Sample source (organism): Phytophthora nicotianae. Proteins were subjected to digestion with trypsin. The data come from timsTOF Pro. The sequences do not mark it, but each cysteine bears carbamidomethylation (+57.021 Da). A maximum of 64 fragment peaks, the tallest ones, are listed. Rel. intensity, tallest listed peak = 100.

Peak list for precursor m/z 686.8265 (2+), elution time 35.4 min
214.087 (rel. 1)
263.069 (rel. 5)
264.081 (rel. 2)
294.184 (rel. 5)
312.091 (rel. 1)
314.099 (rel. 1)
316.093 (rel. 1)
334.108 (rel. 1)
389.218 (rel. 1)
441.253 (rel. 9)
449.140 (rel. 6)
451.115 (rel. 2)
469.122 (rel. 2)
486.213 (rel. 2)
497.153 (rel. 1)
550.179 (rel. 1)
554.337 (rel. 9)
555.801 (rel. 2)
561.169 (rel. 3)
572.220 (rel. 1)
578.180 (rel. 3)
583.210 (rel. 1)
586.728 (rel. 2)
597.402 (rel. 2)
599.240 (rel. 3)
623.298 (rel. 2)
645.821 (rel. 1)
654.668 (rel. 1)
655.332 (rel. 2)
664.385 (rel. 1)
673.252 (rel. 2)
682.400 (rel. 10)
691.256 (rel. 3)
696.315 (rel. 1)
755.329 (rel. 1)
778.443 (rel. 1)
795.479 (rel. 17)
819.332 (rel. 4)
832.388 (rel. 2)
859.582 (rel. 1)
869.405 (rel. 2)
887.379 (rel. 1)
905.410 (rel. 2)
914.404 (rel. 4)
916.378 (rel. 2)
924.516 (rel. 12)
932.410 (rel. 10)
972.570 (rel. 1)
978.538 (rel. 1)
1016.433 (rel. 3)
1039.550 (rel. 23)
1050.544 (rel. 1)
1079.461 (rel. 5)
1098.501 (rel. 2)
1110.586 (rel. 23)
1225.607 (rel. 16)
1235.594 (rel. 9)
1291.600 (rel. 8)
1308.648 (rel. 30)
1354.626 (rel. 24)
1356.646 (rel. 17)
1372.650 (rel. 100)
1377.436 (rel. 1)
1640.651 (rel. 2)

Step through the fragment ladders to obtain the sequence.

Converting the precursor at m/z 686.8265 (2+) to neutral mass gives 1371.638 Da.

Beginning at water plus a proton (19.018), read the y ions from the C-terminus:
y2 294.184: +275.166 = a gap that may be F + K (this step gives no order)
y3 441.253: +147.069 = F
y4 554.337: +113.084 = L/I
y5 682.400: +128.063 = Q
y6 795.479: +113.079 = L/I
y7 924.516: +129.037 = E
y8 1039.550: +115.034 = D
y9 1110.586: +71.036 = A
y10 1225.607: +115.021 = D
Whole peptide (MH+) minus the last y ion: 147.04 = M(+15.99)

b ions in order from the N-terminus, measured from a proton (1.007):
b2 263.069: +262.062 = a gap that may be D + M(+15.99), or M + M (this step gives no order)
b3 334.108: +71.039 = A
b4 449.140: +115.032 = D
b5 578.180: +129.040 = E
b6 691.256: +113.076 = L/I
b7 819.332: +128.076 = Q
b8 932.410: +113.078 = L/I
b9 1079.461: +147.051 = F
Last b ion to whole peptide (MH+, less water): 275.17 = a gap that may be F + K (this step gives no order)

The steps fix M[+15.9949]DADELQLF(275.166 Da), where a mass stands for residues that they leave open. Each L may be isoleucine.

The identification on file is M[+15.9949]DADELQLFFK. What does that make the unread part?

- FK: calculated 275.163, observed 275.166
Total: 1371.638 Da calculated, 1371.638 Da from the precursor.

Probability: 99%
Matched peaks: 1372.650 is precursor; 1039.550 is y(8); 1110.586 is y(9); 795.479 is y(6); 1225.607 is y(10); 924.516 is y(7); 932.410 is b(8); 682.400 is y(5); 554.337 is y(4); 441.253 is y(3); 449.140 is b(4); 1079.461 is b(9); 294.184 is y(2); 263.069 is b(2); 914.404 is b(8)-H2O; 819.332 is b(7); 578.180 is b(5); 691.256 is b(6); 555.801 is y(9)++; 673.252 is b(6)-H2O; 334.108 is b(3); 755.329 is b(7)-CH4SO; 316.093 is b(3)-H2O; 389.218 is int. QLF; 778.443 is y(6)-NH3